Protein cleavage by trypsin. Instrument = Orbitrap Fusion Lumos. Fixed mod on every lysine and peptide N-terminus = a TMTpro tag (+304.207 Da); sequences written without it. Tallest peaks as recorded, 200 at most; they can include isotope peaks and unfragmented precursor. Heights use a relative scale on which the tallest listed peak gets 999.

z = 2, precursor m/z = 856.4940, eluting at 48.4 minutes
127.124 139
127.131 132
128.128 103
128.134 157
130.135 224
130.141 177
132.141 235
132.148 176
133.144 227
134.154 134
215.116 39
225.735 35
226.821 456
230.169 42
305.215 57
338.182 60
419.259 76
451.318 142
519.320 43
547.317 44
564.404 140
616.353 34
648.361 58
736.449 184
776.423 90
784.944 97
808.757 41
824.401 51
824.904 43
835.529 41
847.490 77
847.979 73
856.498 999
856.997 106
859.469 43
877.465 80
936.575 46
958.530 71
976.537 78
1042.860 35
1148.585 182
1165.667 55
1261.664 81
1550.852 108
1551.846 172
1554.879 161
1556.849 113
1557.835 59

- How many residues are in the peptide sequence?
  10 residues.

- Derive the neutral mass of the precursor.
  By the relation M = (m/z − 1.00728) × 2, M is 1710.973 Da.

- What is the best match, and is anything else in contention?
    NQTQTVGDIK (0.99)

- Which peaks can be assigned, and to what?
  127.124  reporter
127.131  reporter
128.128  reporter
128.134  reporter
130.135  reporter
130.141  reporter
132.141  reporter
132.148  reporter
133.144  reporter
134.154  reporter
305.215  intact tag
419.259  b1
451.318  y1
519.320  a2
547.317  b2
564.404  y2
648.361  b3
736.449  y4
776.423  b4
835.529  y5
847.490  precursor-H2O++
847.979  precursor-NH3++
856.498  precursor++
856.997  precursor++ iso1
859.469  b5-H2O
877.465  b5
936.575  y6
958.530  b6-H2O
976.537  b6
1148.585  b8
1165.667  y8
1261.664  b9

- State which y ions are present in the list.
  y1, y2, y4, y5, y6 and y8.

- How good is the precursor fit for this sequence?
  Expected m/z 856.4953; deviation -1.6 ppm.

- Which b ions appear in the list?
  b1, b2, b3, b4, b5, b6, b8 and b9.